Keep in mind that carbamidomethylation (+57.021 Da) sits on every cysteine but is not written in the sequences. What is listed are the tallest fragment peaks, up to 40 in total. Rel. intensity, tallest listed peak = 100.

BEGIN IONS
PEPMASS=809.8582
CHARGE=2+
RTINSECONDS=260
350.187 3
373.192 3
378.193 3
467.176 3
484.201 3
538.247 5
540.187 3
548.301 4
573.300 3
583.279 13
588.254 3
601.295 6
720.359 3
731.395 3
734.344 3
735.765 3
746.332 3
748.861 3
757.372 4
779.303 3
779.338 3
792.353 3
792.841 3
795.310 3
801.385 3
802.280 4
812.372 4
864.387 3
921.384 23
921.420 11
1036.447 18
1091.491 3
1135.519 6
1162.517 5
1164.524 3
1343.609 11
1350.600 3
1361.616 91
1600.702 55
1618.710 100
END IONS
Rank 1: QEPEVN(+0.98)GGSGDAVSSGK (0.90)
PTMs: deamidation on N6
Chemical formula: C64H103N19O30
Precursor error: -6.2 ppm
Bonds covered: 7 of 16
Species: Mus musculus
Matched peaks: y4 (378.193), y6 (548.301), y8 (720.359), y11 (921.420), y12 (1036.447), y13 (1135.519), y15 (1361.616), b4 (484.201), b5 (583.279), y15-H2O (1343.609), b4-NH3 (467.176), b8-NH3 (795.310), precursor (1618.710)

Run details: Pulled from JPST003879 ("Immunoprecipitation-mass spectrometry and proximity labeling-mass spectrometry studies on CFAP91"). The specimen is from Mus musculus. Anti-FLAG immunoprecipitation of testis lysates, or biotin proximity labelling (250 µM biotin, 16 h) of cauda epididymal sperm followed by streptavidin pull-down; nanoLC C18 reversed-phase coupled to a timsTOF Pro, Mascot/SwissProt search, Scaffold quantification. Sample details: method: nanoLC-MS/MS, timsTOF Pro. Protein cleavage by trypsin.